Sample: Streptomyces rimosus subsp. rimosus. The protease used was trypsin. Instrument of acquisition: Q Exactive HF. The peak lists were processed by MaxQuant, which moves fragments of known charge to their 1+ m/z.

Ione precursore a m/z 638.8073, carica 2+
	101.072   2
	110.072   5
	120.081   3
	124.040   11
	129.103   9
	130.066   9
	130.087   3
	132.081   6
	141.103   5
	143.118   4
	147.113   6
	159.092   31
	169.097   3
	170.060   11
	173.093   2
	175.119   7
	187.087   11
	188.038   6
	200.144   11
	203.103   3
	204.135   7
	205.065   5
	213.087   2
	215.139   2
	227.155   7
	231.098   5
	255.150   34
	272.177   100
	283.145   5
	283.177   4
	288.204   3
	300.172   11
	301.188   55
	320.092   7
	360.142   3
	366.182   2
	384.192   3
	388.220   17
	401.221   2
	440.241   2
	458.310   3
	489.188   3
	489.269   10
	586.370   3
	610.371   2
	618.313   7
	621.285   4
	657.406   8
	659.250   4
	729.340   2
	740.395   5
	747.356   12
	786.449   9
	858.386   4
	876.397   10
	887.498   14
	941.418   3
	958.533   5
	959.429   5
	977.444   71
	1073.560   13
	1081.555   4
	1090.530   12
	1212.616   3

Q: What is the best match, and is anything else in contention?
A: WITEEETSPGK
Confidence: high

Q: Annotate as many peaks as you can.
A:
129.103: y1-H2O
130.087: y1-NH3
147.113: y1
159.092: W immonium
203.103: int TE-CO
204.135: y2
213.087: int TE-H2O
215.139: int IT
231.098: int TE
272.177: a2
283.177: y3-H2O
300.172: b2
301.188: y3
360.142: int TEE
388.220: y4
401.221: b3
489.188: int TEEE
489.269: y5
618.313: y6
729.340: y7-H2O
747.356: y7
858.386: y8-H2O
876.397: y8
959.429: y9-H2O
977.444: y9
1090.530: y10

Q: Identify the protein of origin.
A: GNAT family N-acetyltransferase (SRIMR7_22865, A0ABY3Z4W9), residues 86 to 96.

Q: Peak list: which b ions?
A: b2 and b3.

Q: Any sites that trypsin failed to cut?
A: None present.